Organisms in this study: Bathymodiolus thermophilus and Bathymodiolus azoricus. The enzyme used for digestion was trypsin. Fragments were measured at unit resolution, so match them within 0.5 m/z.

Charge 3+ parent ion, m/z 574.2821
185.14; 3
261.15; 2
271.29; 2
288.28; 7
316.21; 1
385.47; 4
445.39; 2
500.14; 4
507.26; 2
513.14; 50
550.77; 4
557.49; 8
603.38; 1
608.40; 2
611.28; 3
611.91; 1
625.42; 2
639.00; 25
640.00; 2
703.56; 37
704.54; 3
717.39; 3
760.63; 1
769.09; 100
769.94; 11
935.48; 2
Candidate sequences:
1) ALMEYDNDLRPDLR, very strong
Formula: C73H117N21O25S
Calculated monoisotopic mass: 1719.8250 Da
Backbone bonds with an ion: 7 of 13
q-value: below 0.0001
Precursor neutral mass: 1719.824 Da
Residues whose order the peaks leave open: D6-R10, P11-D12, L13-R14
Interpreted peaks: 557.49: y9(2+), 639.00: y10(2+), 703.56: y11(2+), 769.09: y12(2+), 513.14: y12(3+), 550.77: y13(3+), 185.14: b2, 316.21: b3, 445.39: b4, 608.40: b5, 611.28: b10(2+), 717.39: b12(2+), 271.29: y2-17